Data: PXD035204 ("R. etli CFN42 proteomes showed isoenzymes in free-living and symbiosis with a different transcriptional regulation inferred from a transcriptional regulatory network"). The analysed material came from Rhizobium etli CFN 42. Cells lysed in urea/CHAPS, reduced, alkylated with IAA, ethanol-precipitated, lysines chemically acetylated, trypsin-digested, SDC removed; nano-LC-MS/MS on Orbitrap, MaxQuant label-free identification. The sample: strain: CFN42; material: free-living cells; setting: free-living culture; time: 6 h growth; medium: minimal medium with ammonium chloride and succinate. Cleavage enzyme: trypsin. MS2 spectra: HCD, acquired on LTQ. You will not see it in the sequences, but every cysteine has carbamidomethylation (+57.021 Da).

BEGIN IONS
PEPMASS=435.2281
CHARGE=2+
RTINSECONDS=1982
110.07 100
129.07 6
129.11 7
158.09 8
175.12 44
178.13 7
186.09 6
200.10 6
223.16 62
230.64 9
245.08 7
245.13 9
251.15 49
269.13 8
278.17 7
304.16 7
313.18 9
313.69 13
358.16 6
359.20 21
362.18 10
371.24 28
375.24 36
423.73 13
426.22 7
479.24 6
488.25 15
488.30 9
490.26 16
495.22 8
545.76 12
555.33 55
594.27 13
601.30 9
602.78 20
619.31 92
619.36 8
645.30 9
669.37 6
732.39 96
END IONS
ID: HLEDISR [99%]
Intensity explained: 65%; Bonds covered: 5 of 6; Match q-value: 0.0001; Protein: Hemagglutinin protein (RHE_CH00555, Q2KCR3); Precursor neutral mass: 868.442 Da; Order taken from the database: I5-S6
Assigned peaks:
ion	m/z
immonium H	110.07
y(1)-NH3	158.09
y(1)	175.12
a(2)	223.16
ED internal	245.08
y(2)-NH3	245.13
b(2)	251.15
LED internal	358.16
b(3)-H2O	362.18
y(3)	375.24
prec-H2O++	426.22
y(4)	490.26
b(4)	495.22
y(5)-H2O	601.30
y(5)	619.31
y(6)	732.39
Probable co-eluting peptide: AGANPVPSR, charge 2, m/z 434.74; its peaks: b(2) 129.07, b(3) 200.10, y(3) 359.20, y(5) 555.33, y(6) 669.37